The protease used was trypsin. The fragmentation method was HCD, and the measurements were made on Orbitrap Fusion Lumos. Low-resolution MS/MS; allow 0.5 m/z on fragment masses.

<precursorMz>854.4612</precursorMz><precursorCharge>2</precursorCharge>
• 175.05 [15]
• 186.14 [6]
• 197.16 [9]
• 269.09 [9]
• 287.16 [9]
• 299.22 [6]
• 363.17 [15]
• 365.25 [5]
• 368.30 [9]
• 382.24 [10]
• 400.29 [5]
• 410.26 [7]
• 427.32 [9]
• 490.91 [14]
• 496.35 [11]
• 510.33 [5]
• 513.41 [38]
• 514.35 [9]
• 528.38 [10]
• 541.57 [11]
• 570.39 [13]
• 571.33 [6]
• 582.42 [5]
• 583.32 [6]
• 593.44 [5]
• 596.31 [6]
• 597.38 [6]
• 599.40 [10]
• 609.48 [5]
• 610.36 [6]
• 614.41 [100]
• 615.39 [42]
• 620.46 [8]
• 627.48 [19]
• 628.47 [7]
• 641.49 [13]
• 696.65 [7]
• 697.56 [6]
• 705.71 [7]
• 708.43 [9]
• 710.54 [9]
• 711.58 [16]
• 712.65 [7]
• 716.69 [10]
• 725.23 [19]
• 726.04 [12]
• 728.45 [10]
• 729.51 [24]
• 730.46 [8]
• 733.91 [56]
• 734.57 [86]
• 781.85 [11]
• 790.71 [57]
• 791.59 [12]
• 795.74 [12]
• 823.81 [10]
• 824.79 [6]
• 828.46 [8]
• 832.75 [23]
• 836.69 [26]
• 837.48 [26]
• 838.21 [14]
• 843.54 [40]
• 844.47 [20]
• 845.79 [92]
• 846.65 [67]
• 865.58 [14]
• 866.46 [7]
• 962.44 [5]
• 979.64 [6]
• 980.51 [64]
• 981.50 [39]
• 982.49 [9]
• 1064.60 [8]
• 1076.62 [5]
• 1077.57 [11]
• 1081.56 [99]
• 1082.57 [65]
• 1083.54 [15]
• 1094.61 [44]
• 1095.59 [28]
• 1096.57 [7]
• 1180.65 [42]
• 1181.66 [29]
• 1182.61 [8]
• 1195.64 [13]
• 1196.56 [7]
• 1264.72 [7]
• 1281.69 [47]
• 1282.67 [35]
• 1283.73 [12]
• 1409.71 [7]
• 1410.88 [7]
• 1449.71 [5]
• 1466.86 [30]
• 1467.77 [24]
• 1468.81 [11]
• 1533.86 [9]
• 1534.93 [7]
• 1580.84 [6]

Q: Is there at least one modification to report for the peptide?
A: None.

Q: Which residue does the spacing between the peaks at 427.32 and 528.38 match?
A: A gap of 101.06 fits threonine (T), residue mass 101.05.

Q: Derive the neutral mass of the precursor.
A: That works out to 1706.908 Da: (m/z − 1.00728) × 2.

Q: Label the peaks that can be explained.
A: {"175.05": "y1", "513.41": "y4", "614.41": "y5", "729.51": "y6", "843.54": "y7", "980.51": "y8", "490.91": "y8++", "1081.56": "y9", "541.57": "y9++", "1180.65": "y10", "1281.69": "y11", "641.49": "y11++", "1409.71": "y12", "1466.86": "y13", "733.91": "y13++", "790.71": "y14++", "299.22": "b3", "427.32": "b4", "528.38": "b5", "627.48": "b6", "728.45": "b7", "865.58": "b8", "979.64": "b9", "1094.61": "b10", "1195.64": "b11", "1533.86": "b14", "496.35": "y4-NH3", "596.31": "y5-H2O", "597.38": "y5-NH3", "1064.60": "y9-NH3", "1449.71": "y13-NH3", "410.26": "b4-NH3", "510.33": "b5-H2O", "609.48": "b6-H2O", "610.36": "b6-NH3", "710.54": "b7-H2O", "1076.62": "b10-H2O", "1077.57": "b10-NH3", "599.40": "a6", "845.79": "prec-H2O++", "514.35": "y4 isotope", "615.39": "y5 isotope", "628.47": "b6 isotope", "730.46": "y6 isotope", "844.47": "y7 isotope", "866.46": "b8 isotope", "981.50": "y8 isotope", "1082.57": "y9 isotope", "1095.59": "b10 isotope", "1181.66": "y10 isotope", "1196.56": "b11 isotope", "1282.67": "y11 isotope", "1410.88": "y12 isotope", "1467.77": "y13 isotope", "1534.93": "b14 isotope"}

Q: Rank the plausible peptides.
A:
#1 KIGQTVTHNDTPQIR	99%

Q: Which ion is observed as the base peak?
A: The m/z 614.41 peak is y5, meaning the last 5 residues (TPQIR), charge 1+.

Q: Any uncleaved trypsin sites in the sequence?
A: 1, on the C-terminal side of K1.

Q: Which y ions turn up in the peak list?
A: y1, y4, y5, y6, y7, y8, y9, y10, y11, y12, y13 and y14.

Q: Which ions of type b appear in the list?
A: b3, b4, b5, b6, b7, b8, b9, b10, b11 and b14.